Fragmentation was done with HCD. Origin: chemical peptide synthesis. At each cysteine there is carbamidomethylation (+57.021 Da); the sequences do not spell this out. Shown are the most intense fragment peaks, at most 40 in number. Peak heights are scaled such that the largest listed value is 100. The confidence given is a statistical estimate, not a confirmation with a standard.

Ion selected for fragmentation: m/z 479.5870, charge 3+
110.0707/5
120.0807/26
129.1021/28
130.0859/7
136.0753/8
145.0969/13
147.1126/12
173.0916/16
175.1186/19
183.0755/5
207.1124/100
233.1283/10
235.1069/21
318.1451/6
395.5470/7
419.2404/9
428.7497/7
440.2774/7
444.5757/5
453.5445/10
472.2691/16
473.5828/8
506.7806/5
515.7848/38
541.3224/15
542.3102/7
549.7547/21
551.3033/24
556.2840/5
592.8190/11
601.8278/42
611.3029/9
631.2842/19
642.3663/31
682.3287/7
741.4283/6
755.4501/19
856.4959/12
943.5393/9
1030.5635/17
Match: SFTASSTLTTHKR, 0.99
Mods: none; Precursor error: -1.9 ppm; Explained intensity: 72%; Cleavages seen: 9 of 12; Precursor neutral mass: 1435.739 Da; Residues the ladder does not order: S1-F2, T10-K12
Assignments: 110.07: H immonium; 120.08: F immonium; 145.10: int. TA-CO; 173.09: int. TA; 175.12: y(1); 207.11: a(2); 235.11: b(2); 318.15: b(3)-H2O; 428.75: y(7) 2+; 472.27: y(8) 2+; 473.58: parent-H2O 3+; 506.78: y(9)-H2O 2+; 515.78: y(9) 2+; 541.32: y(4); 551.30: y(10) 2+; 592.82: y(11)-H2O 2+; 601.83: y(11) 2+; 642.37: y(5); 755.45: y(6); 856.50: y(7); 943.54: y(8); 1030.56: y(9)